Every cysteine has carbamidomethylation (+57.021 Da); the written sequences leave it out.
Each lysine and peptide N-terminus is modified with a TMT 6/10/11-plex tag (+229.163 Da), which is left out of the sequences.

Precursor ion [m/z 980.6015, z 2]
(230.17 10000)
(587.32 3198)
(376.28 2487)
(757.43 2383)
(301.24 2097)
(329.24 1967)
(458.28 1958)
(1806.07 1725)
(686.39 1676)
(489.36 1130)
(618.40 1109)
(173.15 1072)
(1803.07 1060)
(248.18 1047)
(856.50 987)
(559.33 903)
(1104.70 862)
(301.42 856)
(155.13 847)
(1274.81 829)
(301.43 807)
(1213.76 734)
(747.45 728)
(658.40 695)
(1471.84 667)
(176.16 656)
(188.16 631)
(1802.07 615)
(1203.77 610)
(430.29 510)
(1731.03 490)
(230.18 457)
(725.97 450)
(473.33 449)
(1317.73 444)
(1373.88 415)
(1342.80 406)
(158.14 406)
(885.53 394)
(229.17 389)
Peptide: VEEVAVKEEIK
Match probability: 99%
Elemental formula: C80[13C]12H157N16[15N]3O26
Cleavages seen: 10 of 10
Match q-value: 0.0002
From protein: Neurofilament medium polypeptide (Nefm, P08553)
Species: Mus musculus
Observed mass: 1959.188 Da
Order taken from the database: none
Ion assignments: 230.17 [whole tag] | 587.32 [b3+] | 376.28 [y1+] | 757.43 [b5+] | 301.24 [a1+] | 329.24 [b1+] | 458.28 [b2+] | 686.39 [b4+] | 489.36 [y2+] | 618.40 [y3+] | 856.50 [b6+] | 559.33 [a3+] | 1104.70 [y5+] | 1274.81 [y7+] | 1213.76 [b7+] | 747.45 [y4+] | 658.40 [a4+] | 1471.84 [b9+] | 1203.77 [y6+] | 430.29 [a2+] | 1373.88 [y8+] | 1342.80 [b8+]

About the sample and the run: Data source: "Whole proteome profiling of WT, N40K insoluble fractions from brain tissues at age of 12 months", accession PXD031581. Taxonomy: Mus musculus. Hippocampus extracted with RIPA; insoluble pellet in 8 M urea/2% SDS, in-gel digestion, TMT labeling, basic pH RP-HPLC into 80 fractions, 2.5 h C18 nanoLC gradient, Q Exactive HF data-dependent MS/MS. Enzyme used for proteolysis: trypsin. Fragmentation: HCD; instrument: Q Exactive HF.